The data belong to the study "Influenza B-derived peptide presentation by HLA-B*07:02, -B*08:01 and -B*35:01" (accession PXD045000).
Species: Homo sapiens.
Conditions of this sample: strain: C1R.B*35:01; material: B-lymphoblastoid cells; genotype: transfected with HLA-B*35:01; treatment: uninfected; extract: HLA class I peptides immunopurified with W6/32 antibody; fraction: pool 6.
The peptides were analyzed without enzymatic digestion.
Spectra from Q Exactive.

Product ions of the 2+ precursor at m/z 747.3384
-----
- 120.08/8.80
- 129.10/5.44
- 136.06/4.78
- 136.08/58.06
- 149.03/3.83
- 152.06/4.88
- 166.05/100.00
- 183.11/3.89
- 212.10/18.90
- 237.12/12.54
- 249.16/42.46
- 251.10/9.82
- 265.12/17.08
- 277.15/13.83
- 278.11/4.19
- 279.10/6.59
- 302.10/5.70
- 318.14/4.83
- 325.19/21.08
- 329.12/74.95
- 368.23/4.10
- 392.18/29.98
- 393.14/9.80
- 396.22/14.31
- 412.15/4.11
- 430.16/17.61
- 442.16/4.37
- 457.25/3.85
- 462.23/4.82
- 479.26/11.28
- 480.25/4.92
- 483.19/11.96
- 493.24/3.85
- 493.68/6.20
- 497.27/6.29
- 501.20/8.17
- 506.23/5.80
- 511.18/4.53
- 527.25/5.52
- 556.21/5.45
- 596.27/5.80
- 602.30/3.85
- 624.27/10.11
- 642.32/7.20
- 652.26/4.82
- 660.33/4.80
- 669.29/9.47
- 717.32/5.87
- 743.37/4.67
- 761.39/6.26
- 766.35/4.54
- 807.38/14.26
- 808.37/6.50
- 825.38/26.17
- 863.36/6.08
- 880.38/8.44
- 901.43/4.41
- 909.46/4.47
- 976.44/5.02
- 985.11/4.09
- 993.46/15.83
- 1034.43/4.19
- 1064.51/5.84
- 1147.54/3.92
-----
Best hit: LYDYNPNLATYM(ox)
Confidence in the match: 0.99
Alternatives: n/a
Mods: oxidation on M12; Calculated monoisotopic mass: 1492.6544 Da; Precursor error: +5.2 ppm; Intensity explained: 78%; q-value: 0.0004; Measured neutral mass: 1492.662 Da
Assignments: 166.05 [y1], 329.12 [y2], 430.16 [y3], 501.20 [y4], 825.38 [y7], 277.15 [b2], 392.18 [b3], 669.29 [b5], 766.35 [b6], 880.38 [b7], 993.46 [b8], 1064.51 [b9], 265.12 [y2-64], 412.15 [y3-18], 483.19 [y4-18], 596.27 [y5-18], 761.39 [y7-64], 807.38 [y7-18], 652.26 [b5-17], 863.36 [b7-17], 976.44 [b8-17], 1147.54 [b10-18], 249.16 [a2], 212.10 [internal NP], 251.10 [internal YD-28], 278.11 [internal YN], 279.10 [internal YD], 325.19 [internal PNL], 393.14 [internal DYN], 396.22 [internal PNLA], 442.16 [internal YDY], 497.27 [internal PNLAT], 556.21 [internal YDYN], 660.33 [internal PNLATY], 136.08 [Imm-Y]